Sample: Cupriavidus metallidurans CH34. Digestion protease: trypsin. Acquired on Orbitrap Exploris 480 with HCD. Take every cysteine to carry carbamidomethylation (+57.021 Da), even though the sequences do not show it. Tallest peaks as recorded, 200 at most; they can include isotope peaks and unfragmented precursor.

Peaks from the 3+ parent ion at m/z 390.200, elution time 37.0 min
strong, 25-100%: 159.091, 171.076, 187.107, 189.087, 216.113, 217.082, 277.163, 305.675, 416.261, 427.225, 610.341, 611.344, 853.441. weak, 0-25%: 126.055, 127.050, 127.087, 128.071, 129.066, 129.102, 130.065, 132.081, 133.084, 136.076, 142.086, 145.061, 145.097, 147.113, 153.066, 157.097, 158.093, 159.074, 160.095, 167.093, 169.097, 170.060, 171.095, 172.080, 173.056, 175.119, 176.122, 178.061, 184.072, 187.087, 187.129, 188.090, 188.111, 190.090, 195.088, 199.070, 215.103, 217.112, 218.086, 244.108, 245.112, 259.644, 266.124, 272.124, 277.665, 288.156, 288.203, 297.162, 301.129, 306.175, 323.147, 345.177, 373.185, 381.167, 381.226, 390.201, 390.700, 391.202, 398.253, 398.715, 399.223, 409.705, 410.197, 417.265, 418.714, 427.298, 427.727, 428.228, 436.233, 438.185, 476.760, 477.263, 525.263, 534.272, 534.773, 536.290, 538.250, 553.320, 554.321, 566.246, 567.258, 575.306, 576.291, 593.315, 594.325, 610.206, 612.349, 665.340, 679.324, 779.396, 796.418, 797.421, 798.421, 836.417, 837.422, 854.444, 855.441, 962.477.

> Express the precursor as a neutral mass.
It is 1167.578 Da, since (m/z − 1.00728) × 3 gives that value.

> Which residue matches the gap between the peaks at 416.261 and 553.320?
Peak-to-peak difference 137.059; matches histidine (H), residue mass 137.059.

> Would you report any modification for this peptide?
No, nothing to report.

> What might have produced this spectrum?
TDVGWGHQIR [confident]

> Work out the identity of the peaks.
175.119 y(1), 288.203 y(2), 416.261 y(3), 553.320 y(4), 277.163 y(4)(2+), 610.341 y(5), 305.675 y(5)(2+), 796.418 y(6), 398.715 y(6)(2+), 853.441 y(7), 427.225 y(7)(2+), 476.760 y(8)(2+), 534.272 y(9)(2+), 217.082 b(2), 158.093 y(1)-NH3, 398.253 y(3)-H2O, 536.290 y(4)-NH3, 593.315 y(5)-NH3, 297.162 y(5)-NH3(2+), 779.396 y(6)-NH3, 836.417 y(7)-NH3, 418.714 y(7)-NH3(2+), 525.263 y(9)-H2O(2+), 199.070 b(2)-H2O, 189.087 a(2), 288.156 a(3), 390.201 precursor(3+), 129.102 int(VG-CO), 157.097 int(VG), 167.093 int(GH-CO), 187.107 int(DV-CO), 195.088 int(GH), 215.103 int(DV), 216.113 int(GW-CO), 244.108 int(GW), 266.124 int(HQ), 272.124 int(DVG), 301.129 int(GWG), 323.147 int(GHQ), 381.167 int(WGH), 436.233 int(GHQI), 438.185 int(GWGH), 159.091 imm W, 160.095 imm W M+1, 176.122 y(1) M+1, 188.111 int(DV-CO) M+1, 190.090 a(2) M+1, 218.086 b(2) M+1, 245.112 int(GW) M+1, 277.665 y(4)(2+) M+1, 306.175 y(5)(2+) M+1, 417.265 y(3) M+1, 427.727 y(7)(2+) M+1, 428.228 y(7)(2+) M+2, 477.263 y(8)(2+) M+1, 534.773 y(9)(2+) M+1, 554.321 y(4) M+1, 611.344 y(5) M+1, 612.349 y(5) M+2, 797.421 y(6) M+1, 798.421 y(6) M+2, 837.422 y(7)-NH3 M+1, 854.444 y(7) M+1, 855.441 y(7) M+2

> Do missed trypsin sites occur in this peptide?
Missed sites: 0.

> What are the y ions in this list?
y1, y2, y3, y4, y5, y6, y7, y8 and y9.

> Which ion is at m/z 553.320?
Assignment for m/z 553.320: y(4), i.e. the last 4 residues (HQIR), charge 1+.